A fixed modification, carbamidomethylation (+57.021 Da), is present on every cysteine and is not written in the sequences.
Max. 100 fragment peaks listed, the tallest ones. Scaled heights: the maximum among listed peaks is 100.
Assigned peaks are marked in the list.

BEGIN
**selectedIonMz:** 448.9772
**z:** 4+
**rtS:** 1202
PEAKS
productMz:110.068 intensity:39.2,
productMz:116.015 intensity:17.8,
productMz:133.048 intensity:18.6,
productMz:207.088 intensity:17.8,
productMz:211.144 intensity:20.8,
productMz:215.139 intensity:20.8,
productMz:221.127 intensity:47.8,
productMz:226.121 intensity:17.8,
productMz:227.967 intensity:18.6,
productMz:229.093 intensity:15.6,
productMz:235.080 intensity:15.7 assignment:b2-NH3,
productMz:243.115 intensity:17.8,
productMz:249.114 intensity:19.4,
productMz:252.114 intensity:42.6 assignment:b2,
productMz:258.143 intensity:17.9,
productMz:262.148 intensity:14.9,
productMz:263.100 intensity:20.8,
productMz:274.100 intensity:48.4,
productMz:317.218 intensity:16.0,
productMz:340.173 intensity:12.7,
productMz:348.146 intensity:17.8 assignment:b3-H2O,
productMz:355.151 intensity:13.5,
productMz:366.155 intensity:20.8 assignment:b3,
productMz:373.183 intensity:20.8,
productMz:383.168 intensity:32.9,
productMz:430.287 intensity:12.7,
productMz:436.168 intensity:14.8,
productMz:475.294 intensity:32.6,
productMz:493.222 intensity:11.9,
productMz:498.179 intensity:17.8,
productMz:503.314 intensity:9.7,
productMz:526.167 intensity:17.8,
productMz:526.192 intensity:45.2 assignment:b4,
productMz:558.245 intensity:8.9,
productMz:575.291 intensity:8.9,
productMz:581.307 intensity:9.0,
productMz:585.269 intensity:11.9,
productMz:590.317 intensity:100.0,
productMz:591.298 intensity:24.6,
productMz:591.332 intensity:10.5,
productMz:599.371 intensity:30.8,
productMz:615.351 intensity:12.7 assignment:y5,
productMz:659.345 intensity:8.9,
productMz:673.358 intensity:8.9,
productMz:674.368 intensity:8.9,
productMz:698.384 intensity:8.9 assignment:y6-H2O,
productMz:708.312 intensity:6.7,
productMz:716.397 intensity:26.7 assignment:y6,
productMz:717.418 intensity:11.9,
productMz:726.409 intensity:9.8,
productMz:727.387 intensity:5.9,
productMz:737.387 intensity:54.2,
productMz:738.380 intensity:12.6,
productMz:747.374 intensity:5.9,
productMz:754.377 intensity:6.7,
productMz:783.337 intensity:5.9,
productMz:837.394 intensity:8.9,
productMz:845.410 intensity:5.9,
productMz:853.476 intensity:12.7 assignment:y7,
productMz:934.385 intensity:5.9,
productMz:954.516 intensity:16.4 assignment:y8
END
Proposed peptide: HNNCVTLTHTNQVVR
Est. probability: 99%
Chemical formula: C73H121N27O24S
Theoretical neutral mass: 1791.8798 Da
Mass error: -0.1 ppm
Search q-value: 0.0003
From protein: von Willebrand factor A domain-containing protein 8 (Vwa8, Q8CC88)
Position in protein: 1412-1426
Organism: Mus musculus
Measured neutral mass: 1791.880 Da

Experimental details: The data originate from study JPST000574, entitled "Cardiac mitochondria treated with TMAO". The analysed material came from Mus musculus. Recorded for this sample: run type: fraction series; material: cardiac mitochondria; extract: SDS-PAGE in-gel tryptic digest. Enzymatic digestion was performed using trypsin. Mass spectrometer: TripleTOF 5600.